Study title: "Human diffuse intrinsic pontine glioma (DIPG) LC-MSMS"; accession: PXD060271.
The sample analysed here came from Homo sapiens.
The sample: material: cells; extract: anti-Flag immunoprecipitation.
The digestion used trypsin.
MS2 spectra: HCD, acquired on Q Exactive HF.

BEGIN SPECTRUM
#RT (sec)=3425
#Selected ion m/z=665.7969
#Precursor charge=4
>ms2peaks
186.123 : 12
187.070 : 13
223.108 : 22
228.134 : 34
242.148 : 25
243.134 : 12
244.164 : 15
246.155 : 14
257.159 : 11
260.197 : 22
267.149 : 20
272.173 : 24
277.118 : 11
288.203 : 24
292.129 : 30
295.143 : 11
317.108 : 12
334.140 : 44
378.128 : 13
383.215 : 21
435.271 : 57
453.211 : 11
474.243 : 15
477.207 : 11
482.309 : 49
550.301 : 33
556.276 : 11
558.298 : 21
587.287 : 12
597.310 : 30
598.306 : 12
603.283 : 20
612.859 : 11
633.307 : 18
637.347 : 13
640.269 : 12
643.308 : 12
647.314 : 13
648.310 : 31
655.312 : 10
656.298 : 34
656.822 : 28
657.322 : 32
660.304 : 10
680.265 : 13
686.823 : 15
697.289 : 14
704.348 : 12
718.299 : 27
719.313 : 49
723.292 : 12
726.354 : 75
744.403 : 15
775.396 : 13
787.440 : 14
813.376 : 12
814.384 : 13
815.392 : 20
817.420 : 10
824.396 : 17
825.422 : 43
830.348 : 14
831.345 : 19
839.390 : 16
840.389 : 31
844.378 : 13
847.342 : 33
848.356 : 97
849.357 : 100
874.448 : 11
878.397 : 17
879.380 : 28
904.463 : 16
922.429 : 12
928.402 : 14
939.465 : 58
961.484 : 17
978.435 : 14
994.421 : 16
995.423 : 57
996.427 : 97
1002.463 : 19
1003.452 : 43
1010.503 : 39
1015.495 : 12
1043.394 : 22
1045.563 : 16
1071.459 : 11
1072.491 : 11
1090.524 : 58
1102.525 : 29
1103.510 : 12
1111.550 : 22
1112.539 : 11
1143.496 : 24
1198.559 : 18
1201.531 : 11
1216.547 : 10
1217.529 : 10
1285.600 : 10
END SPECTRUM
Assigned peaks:
ion	m/z
y6+	726.354
y8+	939.465
y7+	825.422
y9+	1010.503
y5+	597.310
b2+	292.129
y10+	1111.550
y3+	383.215
y11+	1198.559
y13++	686.823
b6+	697.289
y2+	246.155
b7+	844.378
b6-NH3+	680.265
y12++	643.308
b5+	640.269
int. SND	317.108
y8-NH3+	922.429
b4+	477.207
y10++	556.276
y12+	1285.600
Peptide candidates: {"YQANYGFSNDGASSSTANVEDVHAR": "99%"}
Calculated monoisotopic mass: 2659.1535 Da
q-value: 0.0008
Organism: Homo sapiens